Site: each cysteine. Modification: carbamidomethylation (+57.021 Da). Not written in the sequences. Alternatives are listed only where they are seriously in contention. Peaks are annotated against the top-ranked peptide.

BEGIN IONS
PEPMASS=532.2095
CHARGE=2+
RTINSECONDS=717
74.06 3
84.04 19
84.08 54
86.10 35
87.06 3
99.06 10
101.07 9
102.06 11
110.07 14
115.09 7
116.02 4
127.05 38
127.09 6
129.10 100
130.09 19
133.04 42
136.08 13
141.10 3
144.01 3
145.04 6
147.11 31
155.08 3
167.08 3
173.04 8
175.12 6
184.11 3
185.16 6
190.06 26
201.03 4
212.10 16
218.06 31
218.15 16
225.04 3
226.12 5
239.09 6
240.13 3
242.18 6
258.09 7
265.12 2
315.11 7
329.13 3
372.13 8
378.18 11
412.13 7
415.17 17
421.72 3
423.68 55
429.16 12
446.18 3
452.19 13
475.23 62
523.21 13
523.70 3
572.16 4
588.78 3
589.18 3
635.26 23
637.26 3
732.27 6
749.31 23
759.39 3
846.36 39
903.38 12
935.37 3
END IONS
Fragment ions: 147.11 [y1 +K]; 218.15 [y2 +A]; 378.18 [y3 +C]; 475.23 [y4 +P]; 635.26 [y5 +C]; 749.31 [y6 +N]; 846.36 [y7 +P]; 423.68 [y7(2+)]; 903.38 [y8 +G]; 452.19 [y8(2+)]; 218.06 [b2 +CG]; 315.11 [b3 +P]; 429.16 [b4 +N]; 589.18 [b5 +C]; 129.10 [y1-H2O]; 130.09 [y1-NH3]; 732.27 [y6-NH3]; 415.17 [y7-NH3(2+)]; 412.13 [b4-NH3]; 572.16 [b5-NH3]; 133.04 [a1]; 190.06 [a2]; 523.21 [parent-H2O(2+)]; 523.70 [parent-NH3(2+)]; 127.09 [int(GP-CO)]; 155.08 [int(GP)]; 184.11 [int(PN-CO)]; 212.10 [int(PN)]; 258.09 [int(CP)]; 329.13 [int(PCA)]; 372.13 [int(PNC)]; 84.08 [immonium K-NH3]; 87.06 [immonium N]
Putative peptide: CGPNCPCAK, very high, 99%
Calculated mass: 1062.4045 Da | From protein: Uncharacterized protein (GL50803_0028477, A8B698)

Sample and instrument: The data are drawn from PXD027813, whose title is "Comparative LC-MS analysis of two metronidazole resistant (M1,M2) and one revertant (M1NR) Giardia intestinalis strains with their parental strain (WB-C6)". The origin of the sample is Giardia lamblia ATCC 50803. Digested with trypsin. Acquisition: HCD on Q Exactive Plus.